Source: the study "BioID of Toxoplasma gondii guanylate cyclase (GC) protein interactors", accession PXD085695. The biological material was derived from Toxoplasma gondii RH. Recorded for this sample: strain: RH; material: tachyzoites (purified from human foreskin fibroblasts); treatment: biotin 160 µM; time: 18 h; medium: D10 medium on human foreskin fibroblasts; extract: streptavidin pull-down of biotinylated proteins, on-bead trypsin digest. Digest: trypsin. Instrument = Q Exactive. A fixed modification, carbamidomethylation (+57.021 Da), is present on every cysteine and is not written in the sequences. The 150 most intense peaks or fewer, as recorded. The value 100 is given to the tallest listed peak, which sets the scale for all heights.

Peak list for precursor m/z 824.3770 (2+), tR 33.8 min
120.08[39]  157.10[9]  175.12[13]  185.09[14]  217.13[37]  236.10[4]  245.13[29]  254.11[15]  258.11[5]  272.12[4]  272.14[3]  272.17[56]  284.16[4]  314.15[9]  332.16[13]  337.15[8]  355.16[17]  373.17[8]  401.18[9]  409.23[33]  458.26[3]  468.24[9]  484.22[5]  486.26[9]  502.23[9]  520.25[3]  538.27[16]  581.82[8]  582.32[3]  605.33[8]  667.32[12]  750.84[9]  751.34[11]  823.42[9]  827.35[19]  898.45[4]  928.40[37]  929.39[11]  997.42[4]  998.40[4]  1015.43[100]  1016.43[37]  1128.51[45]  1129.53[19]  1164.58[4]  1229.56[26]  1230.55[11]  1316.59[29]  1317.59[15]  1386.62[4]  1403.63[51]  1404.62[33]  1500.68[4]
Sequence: FPSSTLSTCEEHPR
Conf.: 99%
Competing matches: none
Monoisotopic mass: 1646.7359 Da
Precursor mass error: +2.2 ppm
Intensity explained: 87%
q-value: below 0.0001
Neutral mass: 1646.739 Da
Marked peaks: 120.08 imm. F, 157.10 internal PS-CO, 175.12 y1, 185.09 internal PS, 217.13 a2, 245.13 b2, 254.11 internal PSS-H2O, 272.12 internal PSS, 272.17 y2, 314.15 b3-H2O, 332.16 b3, 373.17 internal PSST, 401.18 b4-H2O, 409.23 y3, 486.26 internal PSSTL, 502.23 b5-H2O, 538.27 y4, 667.32 y5, 750.84 y13^2, 751.34 y13^2+i, 827.35 y6, 928.40 y7, 929.39 y7+i, 997.42 y8-H2O, 998.40 y8-NH3, 1015.43 y8, 1016.43 y8+i, 1128.51 y9, 1229.56 y10, 1230.55 y10+i, 1316.59 y11, 1317.59 y11+i, 1403.63 y12, 1404.62 y12+i, 1500.68 y13